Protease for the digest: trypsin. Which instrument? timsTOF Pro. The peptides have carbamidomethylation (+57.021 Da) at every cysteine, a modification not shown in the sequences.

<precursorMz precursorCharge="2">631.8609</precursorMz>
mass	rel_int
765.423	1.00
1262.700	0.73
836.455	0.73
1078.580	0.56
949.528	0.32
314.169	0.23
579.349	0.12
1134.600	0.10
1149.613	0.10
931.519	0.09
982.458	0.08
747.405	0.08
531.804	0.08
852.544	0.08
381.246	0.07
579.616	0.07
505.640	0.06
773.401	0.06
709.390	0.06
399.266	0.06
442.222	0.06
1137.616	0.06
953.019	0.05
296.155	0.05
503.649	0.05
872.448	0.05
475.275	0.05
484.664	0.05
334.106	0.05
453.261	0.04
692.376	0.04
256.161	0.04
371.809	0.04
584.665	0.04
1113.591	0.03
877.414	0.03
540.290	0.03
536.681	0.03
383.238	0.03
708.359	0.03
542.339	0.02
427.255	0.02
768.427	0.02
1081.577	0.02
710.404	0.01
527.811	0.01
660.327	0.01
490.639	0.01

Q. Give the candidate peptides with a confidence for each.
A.
1. LAEIAGEYLRK - near certain

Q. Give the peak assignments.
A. {"296.155": "b3-H2O", "314.169": "b3", "399.266": "y3-NH3", "427.255": "b4", "475.275": "y8(2+)", "579.349": "y4", "747.405": "y6-H2O", "765.423": "y6", "836.455": "y7", "931.519": "y8-H2O", "949.528": "y8", "1078.580": "y9", "1149.613": "y10", "1262.700": "parent"}

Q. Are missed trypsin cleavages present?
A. Yes; the enzyme missed 1, after R10.